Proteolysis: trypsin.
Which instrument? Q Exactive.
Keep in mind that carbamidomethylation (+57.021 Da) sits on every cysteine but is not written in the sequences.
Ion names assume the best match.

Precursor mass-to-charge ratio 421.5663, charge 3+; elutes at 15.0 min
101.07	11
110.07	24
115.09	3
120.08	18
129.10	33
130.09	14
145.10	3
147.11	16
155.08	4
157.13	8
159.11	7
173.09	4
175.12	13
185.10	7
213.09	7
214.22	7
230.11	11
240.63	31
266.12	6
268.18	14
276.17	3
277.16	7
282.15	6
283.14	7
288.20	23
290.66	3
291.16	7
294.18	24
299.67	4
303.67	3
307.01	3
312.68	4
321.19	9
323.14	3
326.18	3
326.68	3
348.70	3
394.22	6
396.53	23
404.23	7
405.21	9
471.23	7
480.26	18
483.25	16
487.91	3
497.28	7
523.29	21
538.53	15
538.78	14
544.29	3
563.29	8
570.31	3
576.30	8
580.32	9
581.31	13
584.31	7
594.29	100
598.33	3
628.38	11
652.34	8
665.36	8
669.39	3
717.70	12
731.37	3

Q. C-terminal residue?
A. Lysine [K].

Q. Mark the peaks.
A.
  101.07 imm(Q)
  120.08 imm(F)
  129.10 y1-H2O
  130.09 y1-NH3
  147.11 y1
  240.63 b4-NH3^2+
  268.18 b2-NH3
  276.17 y2-H2O
  277.16 y2-NH3
  290.66 b5-H2O^2+
  291.16 b5-NH3^2+
  294.18 y2
  299.67 b5^2+
  326.18 b6-H2O^2+
  326.68 b6-NH3^2+
  404.23 y3-H2O
  405.21 y3-NH3
  480.26 b4-NH3
  497.28 b4
  523.29 y4
  580.32 b5-H2O
  581.31 b5-NH3
  598.33 b5
  652.34 b6-NH3
  665.36 y6

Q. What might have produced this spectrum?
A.
1) KRPDTAATQFK (confidence 0.99)

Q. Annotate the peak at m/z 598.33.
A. m/z 598.33 is b5: the first 5 residues (KRPDT), charge 1+.